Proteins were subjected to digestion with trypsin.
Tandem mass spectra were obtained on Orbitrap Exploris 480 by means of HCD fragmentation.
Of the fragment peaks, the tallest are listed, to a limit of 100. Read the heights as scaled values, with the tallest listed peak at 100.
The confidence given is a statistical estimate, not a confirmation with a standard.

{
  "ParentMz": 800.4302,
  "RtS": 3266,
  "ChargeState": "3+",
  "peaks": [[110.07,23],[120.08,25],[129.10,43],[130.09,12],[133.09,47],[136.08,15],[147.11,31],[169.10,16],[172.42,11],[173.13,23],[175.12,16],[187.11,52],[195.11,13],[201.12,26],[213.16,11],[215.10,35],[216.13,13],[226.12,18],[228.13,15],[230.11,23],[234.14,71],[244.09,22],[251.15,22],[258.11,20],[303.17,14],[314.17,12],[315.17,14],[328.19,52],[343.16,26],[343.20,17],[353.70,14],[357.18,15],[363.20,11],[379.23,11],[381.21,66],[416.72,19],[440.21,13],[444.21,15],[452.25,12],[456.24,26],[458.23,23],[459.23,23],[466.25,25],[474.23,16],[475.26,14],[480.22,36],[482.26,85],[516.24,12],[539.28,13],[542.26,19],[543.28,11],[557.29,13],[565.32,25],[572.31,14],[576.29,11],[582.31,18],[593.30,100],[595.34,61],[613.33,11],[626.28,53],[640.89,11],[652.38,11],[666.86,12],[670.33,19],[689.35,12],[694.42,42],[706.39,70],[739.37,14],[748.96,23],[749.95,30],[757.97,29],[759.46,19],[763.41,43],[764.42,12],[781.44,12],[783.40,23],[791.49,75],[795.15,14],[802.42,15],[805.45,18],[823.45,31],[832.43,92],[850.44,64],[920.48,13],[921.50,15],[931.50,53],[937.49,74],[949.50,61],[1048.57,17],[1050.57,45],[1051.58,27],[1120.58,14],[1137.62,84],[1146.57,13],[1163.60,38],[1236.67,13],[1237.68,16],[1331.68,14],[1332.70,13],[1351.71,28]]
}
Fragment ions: 593.30 -> b5; 832.43 -> b8-H2O; 482.26 -> y4; 1137.62 -> y10; 937.49 -> y8; 234.14 -> y2; 706.39 -> b6; 381.21 -> y3; 850.44 -> b8; 595.34 -> y5; 949.50 -> b9; 931.50 -> b9-H2O; 187.11 -> internal SV; 1050.57 -> y9; 763.41 -> b7; 129.10 -> y1-H2O; 694.42 -> y6; 1163.60 -> b11; 480.22 -> b4; 215.10 -> internal VD; 147.11 -> y1; 823.45 -> y7; 1351.71 -> y12; 201.12 -> internal SL; 343.16 -> internal DNL; 466.25 -> b9-H2O++; 120.08 -> immonium F; 173.13 -> internal SL-CO; 110.07 -> immonium H; 244.09 -> internal NE; 251.15 -> b2; 416.72 -> b8-H2O++; 582.31 -> b11++; 805.45 -> y7-H2O; 1048.57 -> b10; 1237.68 -> y11 isotope; 169.10 -> internal SV-H2O; 228.13 -> internal NL; 357.18 -> internal LNE; 444.21 -> internal SLNE; 353.70 -> b6++; 1331.68 -> b13-H2O; 1120.58 -> y10-NH3; 315.17 -> internal SLN; 475.26 -> b9++; 1236.67 -> y11; 216.13 -> y2-H2O; 1146.57 -> b11-NH3; 920.48 -> y8-NH3; 689.35 -> b6-NH3; 130.09 -> y1-NH3; 576.29 -> b5-NH3; 213.16 -> internal VL; 363.20 -> y3-H2O
Top hit: IHDNLIGSVVDVSLNEVLTFSK
Confidence: firm
Also possible: none
PTMs: none | Chemical formula: C107H175N27O35 | Theoretical neutral mass: 2398.2744 Da | Mass error: -2.3 ppm | Matched intensity: 66% | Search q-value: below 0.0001 | Precursor neutral mass: 2398.269 Da | Stretches of unproven order: I1-H2, D3-N4